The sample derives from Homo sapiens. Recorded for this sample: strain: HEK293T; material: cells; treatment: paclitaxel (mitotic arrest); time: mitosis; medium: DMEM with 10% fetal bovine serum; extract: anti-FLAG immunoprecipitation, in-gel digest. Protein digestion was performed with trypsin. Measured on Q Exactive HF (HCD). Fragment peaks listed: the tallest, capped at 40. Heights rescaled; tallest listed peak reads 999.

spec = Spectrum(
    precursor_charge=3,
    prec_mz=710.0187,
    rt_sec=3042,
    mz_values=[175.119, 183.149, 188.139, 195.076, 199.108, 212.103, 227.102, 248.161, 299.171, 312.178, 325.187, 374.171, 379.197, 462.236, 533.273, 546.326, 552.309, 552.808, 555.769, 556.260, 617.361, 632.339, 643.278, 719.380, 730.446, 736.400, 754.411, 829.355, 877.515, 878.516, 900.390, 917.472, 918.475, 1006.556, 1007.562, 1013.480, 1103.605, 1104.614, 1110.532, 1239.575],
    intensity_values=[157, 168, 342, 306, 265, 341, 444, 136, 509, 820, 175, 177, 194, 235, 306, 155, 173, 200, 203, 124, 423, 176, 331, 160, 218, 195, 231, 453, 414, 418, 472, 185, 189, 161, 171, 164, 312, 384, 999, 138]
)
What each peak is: 1110.532: y9; 312.178: y2; 299.171: b2; 900.390: y7; 829.355: y6; 227.102: EP internal; 643.278: y5; 533.273: b4; 199.108: EP-CO internal; 462.236: b3; 555.769: y9++; 632.339: b5; 1013.480: y8; 175.119: y1; 1239.575: y10
Candidate: [Carbamidomethyl]-LQYAVSGLEPLAWSEDHR 75%
Measured neutral mass: 2127.034 Da